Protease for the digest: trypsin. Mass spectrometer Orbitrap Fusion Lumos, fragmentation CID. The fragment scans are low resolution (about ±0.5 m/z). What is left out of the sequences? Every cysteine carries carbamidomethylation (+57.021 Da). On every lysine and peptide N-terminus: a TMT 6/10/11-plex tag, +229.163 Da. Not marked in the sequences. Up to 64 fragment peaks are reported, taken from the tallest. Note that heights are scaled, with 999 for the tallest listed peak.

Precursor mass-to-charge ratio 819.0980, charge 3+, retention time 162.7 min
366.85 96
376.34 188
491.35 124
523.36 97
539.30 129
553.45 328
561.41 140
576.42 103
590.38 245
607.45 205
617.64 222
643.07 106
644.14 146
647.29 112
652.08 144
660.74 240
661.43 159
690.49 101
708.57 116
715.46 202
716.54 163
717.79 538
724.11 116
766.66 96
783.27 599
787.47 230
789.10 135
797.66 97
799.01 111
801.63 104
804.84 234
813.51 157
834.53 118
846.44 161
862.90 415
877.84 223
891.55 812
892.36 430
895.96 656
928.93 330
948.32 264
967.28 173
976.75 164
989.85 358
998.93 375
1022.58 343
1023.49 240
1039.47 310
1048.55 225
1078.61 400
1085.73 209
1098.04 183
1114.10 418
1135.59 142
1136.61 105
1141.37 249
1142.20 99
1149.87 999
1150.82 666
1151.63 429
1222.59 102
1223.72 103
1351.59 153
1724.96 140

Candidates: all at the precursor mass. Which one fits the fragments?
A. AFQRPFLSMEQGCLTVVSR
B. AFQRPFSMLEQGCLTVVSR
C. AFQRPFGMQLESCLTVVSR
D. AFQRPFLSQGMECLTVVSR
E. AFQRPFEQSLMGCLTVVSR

Result: E, AFQRPFEQSLMGCLTVVSR. Matching the b and y ions to the spectrum gives 13 for A, 13 for B, 13 for C, 13 for D and 20 for E.

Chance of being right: 99%
Marked peaks: b4^2 366.85, b7^2 553.45, y5 561.41, b3 576.42, b8^2 617.64, b9-18^2 652.08, b9^2 660.74, b10-18^2 708.57, b4-17 715.46, b10^2 717.79, b11^2 783.27, y7 834.53, y15^2 862.90, y8 or b13^2 891.55, b14^2 948.32, b6 976.75, b15^2 998.93, y9 1022.58, y9 isotope 1023.49, b17^2 1098.04, y10 1135.59, y10 isotope 1136.61, b18^2 1141.37, y11 1222.59